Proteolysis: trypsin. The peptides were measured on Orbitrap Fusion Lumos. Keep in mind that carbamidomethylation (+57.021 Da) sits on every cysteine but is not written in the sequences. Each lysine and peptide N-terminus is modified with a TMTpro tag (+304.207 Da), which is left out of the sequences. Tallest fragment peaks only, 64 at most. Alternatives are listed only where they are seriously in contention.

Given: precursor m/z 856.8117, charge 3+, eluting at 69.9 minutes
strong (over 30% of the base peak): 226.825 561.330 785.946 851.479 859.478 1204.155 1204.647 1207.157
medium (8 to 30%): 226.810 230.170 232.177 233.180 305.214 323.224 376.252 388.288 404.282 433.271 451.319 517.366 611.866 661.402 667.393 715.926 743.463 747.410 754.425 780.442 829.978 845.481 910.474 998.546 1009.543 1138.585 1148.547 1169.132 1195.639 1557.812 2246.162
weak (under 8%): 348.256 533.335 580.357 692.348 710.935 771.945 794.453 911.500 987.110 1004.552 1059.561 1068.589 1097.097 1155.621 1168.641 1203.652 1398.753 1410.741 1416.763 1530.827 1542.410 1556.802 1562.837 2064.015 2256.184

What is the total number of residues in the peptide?
Number of residues: 14.

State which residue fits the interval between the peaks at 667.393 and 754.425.
Between the peaks lies a gap of 87.032, matching serine (S), for which the residue mass is 87.032.

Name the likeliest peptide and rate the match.
AGQWYVEKFPSSEK 0.99

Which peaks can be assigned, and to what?
tag ion	305.21
a1+	348.26
b1+	376.25
b2+	433.27
y1+	451.32
a3+	533.34
b3+	561.33
y2+	580.36
y3+	667.39
y7++	715.93
b4+	747.41
y4+	754.43
y8++	780.44
b8++	785.95
y9++	829.98
y5+	851.48
b9++	859.48
b5+	910.47
y6+	998.55
y11++	1004.55
b6+	1009.54
b13++	1059.56
y12++	1068.59
y13++	1097.10
b7+	1138.59

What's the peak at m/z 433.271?
For m/z 433.271, the assignment is b2+: the first 2 residues (AG), charge 1+.

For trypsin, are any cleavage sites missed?
Missed cleavages: 1; C-terminal to K8.

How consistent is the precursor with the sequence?
The theoretical value, m/z 856.8141, yields a relative error of -2.8 ppm.

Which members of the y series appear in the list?
y1, y2, y3, y4, y5, y6, y7, y8, y9, y11, y12 and y13.